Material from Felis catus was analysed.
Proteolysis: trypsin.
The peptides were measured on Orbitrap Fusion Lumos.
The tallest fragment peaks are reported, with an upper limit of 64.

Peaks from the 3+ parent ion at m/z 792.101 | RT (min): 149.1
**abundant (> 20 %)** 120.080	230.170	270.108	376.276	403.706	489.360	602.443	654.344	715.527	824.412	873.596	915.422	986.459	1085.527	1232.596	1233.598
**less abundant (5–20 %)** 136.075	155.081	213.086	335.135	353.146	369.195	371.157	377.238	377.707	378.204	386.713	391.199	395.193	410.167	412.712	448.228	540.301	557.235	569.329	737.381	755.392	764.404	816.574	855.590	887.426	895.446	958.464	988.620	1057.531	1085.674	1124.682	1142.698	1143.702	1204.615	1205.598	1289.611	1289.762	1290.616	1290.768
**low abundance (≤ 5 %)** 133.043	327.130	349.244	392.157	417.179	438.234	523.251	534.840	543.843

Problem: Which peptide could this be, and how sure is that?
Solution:
  [TMT6plex]-FYNTC[Carbamidomethyl]AVFGPDGTLLIK[TMT6plex] - 99%

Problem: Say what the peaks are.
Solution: 120.080 (imm. F), 133.043 (imm. C(cam)), 136.075 (imm. Y), 155.081 (internal-GP), 213.086 (internal-PD), 230.170 (tag ion), 270.108 (internal-GPD), 327.130 (internal-GPDG), 349.244 (a1), 371.157 (internal-PDGT), 376.276 (y1), 377.238 (b1), 417.179 (internal-FGPD), 489.360 (y2), 540.301 (b2), 602.443 (y3), 654.344 (b3), 715.527 (y4), 737.381 (b4-H2O), 755.392 (b4), 816.574 (y5), 855.590 (y6-H2O), 873.596 (y6), 887.426 (a5), 915.422 (b5), 958.464 (a6), 986.459 (b6), 988.620 (y7), 1057.531 (a7), 1085.527 (b7), 1085.674 (y8), 1124.682 (y9-H2O), 1142.698 (y9), 1143.702 (y9 M+1), 1232.596 (b8), 1233.598 (b8 M+1), 1289.611 (b9), 1289.762 (y10), 1290.616 (b9 M+1), 1290.768 (y10 M+1)

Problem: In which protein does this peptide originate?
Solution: Omega-amidase NIT2 (NIT2, A0ABI7X7W6), residues 100 to 116.

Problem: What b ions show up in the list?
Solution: b1, b2, b3, b4, b5, b6, b7, b8 and b9.

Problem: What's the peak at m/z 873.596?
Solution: Peak m/z 873.596 -> y6: the last 6 residues (GTLLIK), charge 1+.

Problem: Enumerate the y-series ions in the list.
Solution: y1, y2, y3, y4, y5, y6, y7, y8, y9 and y10.